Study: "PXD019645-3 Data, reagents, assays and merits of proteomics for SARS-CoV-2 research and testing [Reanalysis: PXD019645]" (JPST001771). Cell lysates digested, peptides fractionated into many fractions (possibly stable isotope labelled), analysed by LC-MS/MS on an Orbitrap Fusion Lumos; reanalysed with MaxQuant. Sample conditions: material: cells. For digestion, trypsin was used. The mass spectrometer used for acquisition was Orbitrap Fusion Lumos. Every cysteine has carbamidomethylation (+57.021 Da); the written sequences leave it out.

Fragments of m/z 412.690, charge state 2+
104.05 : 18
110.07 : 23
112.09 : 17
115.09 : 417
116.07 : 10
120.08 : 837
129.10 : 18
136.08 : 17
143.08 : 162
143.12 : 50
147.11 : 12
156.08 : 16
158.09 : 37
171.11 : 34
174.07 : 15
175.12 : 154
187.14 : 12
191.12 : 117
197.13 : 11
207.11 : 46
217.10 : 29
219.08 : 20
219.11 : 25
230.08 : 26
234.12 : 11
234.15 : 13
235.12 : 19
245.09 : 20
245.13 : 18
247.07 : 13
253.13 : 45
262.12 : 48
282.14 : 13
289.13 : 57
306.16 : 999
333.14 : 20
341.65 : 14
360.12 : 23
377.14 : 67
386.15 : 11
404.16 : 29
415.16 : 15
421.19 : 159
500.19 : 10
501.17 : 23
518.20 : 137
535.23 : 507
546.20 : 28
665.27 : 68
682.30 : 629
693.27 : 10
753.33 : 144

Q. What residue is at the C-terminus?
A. Arginine, symbol R.

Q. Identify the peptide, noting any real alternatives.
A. AAFNDMR
Assignment confidence: 99%

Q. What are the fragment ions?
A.
mz,ion
175.12,y1
306.16,y2
421.19,y3
535.23,y4
682.30,y5
341.65,y5^2+
753.33,y6
143.08,b2
158.09,y1-NH3
289.13,y2-NH3
404.16,y3-NH3
518.20,y4-NH3
665.27,y5-NH3
333.14,y5-NH3^2+
115.09,a2
191.12,int AF-CO
219.08,int DM-CO
219.11,int AF
230.08,int ND
234.12,int FN-CO
247.07,int DM
262.12,int FN
377.14,int FND
104.05,imm. M
112.09,imm. R-NH3
120.08,imm. F

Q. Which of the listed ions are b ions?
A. b2.

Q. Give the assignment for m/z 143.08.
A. That's b2 at m/z 143.08, in other words the first 2 residues (AA), charge 1+.